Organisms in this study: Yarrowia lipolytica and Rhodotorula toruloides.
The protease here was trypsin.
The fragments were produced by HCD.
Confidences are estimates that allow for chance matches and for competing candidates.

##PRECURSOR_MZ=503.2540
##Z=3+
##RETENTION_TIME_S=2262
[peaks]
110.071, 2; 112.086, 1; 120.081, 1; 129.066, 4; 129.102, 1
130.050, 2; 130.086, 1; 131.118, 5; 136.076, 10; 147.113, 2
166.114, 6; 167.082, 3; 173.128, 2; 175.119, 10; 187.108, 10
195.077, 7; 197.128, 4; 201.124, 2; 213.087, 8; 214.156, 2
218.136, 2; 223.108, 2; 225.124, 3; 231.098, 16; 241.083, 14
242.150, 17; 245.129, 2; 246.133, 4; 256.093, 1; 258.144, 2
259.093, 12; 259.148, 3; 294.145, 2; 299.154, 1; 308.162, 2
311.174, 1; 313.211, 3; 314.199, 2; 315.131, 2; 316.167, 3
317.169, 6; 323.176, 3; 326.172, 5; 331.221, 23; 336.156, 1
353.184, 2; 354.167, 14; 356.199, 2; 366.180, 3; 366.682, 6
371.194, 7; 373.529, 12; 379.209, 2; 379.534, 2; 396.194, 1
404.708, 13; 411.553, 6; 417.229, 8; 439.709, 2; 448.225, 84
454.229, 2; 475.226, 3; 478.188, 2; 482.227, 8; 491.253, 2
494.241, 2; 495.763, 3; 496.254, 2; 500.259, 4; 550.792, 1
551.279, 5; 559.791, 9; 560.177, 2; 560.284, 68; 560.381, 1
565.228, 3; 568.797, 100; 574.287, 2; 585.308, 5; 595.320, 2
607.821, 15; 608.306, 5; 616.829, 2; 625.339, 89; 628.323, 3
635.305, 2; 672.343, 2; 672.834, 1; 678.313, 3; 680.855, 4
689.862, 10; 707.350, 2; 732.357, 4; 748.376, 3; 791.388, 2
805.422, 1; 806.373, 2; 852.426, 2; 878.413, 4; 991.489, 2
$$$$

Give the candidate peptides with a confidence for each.
EELQLSYQADRR
P(correct): 99%

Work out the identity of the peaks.
175.119	y1
331.221	y2
166.114	y2++
259.148	y4++
323.176	y5++
404.708	y6++
448.225	y7++
568.797	y9++
379.534	y9+++
625.339	y10++
417.229	y10+++
689.862	y11++
259.093	b2
991.489	b8
313.211	y2-H2O
314.199	y2-NH3
500.259	y4-NH3
628.323	y5-NH3
791.388	y6-NH3
396.194	y6-NH3++
878.413	y7-NH3
439.709	y7-NH3++
495.763	y8-H2O++
496.254	y8-NH3++
559.791	y9-H2O++
560.284	y9-NH3++
616.829	y10-NH3++
680.855	y11-H2O++
241.083	b2-H2O
354.167	b3-H2O
482.227	b4-H2O
595.320	b5-H2O
231.098	a2
173.128	internal LS-CO
201.124	internal LS
214.156	internal LQ-CO
242.150	internal LQ
315.131	internal QAD
353.184	internal ELQ-H2O
371.194	internal ELQ
112.086	imm R-NH3
136.076	imm Y